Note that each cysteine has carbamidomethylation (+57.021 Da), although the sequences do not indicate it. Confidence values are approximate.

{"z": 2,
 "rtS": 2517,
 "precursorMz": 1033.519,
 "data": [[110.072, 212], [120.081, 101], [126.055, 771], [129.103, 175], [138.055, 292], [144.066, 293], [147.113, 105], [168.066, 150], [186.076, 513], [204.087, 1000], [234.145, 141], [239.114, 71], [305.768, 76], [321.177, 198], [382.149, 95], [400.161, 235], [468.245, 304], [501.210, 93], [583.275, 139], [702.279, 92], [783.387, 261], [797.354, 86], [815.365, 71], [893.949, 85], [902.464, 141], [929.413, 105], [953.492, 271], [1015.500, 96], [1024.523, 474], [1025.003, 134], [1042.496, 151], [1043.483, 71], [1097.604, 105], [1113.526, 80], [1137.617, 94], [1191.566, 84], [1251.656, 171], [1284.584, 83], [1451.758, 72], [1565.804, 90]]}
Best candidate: FDHTNSLNIAGLSLDFSSK (prob. 0.90)
PTMs: none | Formula: C91H140N24O31 | Monoisotopic mass: 2065.0116 Da | Intensity explained: 55% | Bond coverage: 15 of 18 | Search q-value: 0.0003 | Organism: Homo sapiens | Measured neutral mass: 2065.023 Da | Residues whose order the peaks leave open: F1-D2, G11-L12, S13-L14
Peaks accounted for:
1024.52	y(10)+
468.25	y(4)+
953.49	y(9)+
783.39	y(7)+
400.16	b(3)+
110.07	H immonium
321.18	y(3)+
129.10	y(1)-H2O+
1251.66	y(12)+
1042.50	b(9)+
902.46	y(17)++
234.15	y(2)+
583.28	y(5)+
1025.00	parent-NH3++
147.11	y(1)+
929.41	b(8)+
120.08	F immonium
382.15	b(3)-H2O+
1137.62	y(11)+
501.21	b(4)+
702.28	b(6)+
1565.80	y(15)+
797.35	b(7)-H2O+
893.95	y(17)-NH3++
1113.53	b(10)+
1451.76	y(14)+
815.37	b(7)+
239.11	int(HT)

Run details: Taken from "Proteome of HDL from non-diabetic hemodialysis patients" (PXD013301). Derived from Homo sapiens. Experimental condition: material: HDL from plasma; clinical group: hemodialysis, non-diabetic. Proteolysis: trypsin. The spectra were recorded on Q Exactive.